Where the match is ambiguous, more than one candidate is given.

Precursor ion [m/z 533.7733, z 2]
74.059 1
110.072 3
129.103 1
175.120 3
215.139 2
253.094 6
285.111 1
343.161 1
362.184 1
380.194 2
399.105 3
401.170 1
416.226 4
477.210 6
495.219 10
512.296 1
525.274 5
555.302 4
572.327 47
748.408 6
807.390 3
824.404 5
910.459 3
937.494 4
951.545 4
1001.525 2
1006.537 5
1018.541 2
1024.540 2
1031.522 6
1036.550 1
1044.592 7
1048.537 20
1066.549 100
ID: EIHDPRSGR (0.99)
Theoretical neutral mass: 1065.5316 Da
Precursor mass error: +0.5 ppm
Intensity explained: 33%
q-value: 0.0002
From protein: Tight junction protein 1 (TJP1, Q07157)
Residues: 135-143
Taxon: Homo sapiens
Measured neutral mass: 1065.532 Da
Residues the ladder does not order: P5-G8
What each peak is:
m/z 175.120: y1 +R
m/z 572.327: y5
m/z 824.404: y7 +HD
m/z 937.494: y8 +I
m/z 380.194: b3 +EIH
m/z 495.219: b4 +D
m/z 555.302: y5-NH3
m/z 807.390: y7-NH3
m/z 362.184: b3-H2O
m/z 477.210: b4-H2O
m/z 215.139: a2
m/z 110.072: immonium H

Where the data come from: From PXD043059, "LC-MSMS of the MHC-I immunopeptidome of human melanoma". The sample was obtained from Homo sapiens. The sample: extract: MHC class I immunoprecipitated peptides. Prep note: protease digestion skipped. Analysis was carried out on orbitrap.